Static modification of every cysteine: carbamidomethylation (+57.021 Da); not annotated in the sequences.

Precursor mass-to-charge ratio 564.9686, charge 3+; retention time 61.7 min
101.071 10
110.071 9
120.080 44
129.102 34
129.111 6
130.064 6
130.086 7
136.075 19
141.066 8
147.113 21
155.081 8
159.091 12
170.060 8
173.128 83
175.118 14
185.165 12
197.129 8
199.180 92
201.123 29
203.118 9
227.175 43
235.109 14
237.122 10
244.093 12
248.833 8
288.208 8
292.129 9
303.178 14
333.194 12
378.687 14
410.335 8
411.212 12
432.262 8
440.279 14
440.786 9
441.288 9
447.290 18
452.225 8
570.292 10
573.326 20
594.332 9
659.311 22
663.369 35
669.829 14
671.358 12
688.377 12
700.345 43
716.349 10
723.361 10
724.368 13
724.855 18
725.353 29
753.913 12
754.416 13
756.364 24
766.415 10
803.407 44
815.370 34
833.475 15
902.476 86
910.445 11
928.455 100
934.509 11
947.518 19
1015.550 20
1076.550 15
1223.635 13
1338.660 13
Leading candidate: LLQDFENGLTDTAKK (prob. 90%)
PTMs: none
Elemental formula: C74H121N19O26
Calculated monoisotopic mass: 1691.8730 Da
Intensity explained: 32%
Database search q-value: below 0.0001
Taxon: Toxoplasma gondii
Residues the ladder does not order: G8-L9, T10-D11, T12-K14
Fragment matches: imm(Q) at 101.071, imm(F) at 120.080, y1-18 at 129.102, y1-17 at 130.086, y1 at 147.113, a2 at 199.180, b2 at 227.175, y4 at 447.290, y6 at 663.369, y12(2+) at 669.829, y13-18(2+) at 724.855, y13-17(2+) at 725.353, y8 at 833.475, y9 at 947.518, y10 at 1076.550, y11 at 1223.635, y12 at 1338.660

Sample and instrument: Sample origin: Toxoplasma gondii ME49. Experimental condition: strain: ME49; extract: in-gel tryptic digest. The proteins had been digested by trypsin. Instrument of acquisition: Orbitrap Eclipse.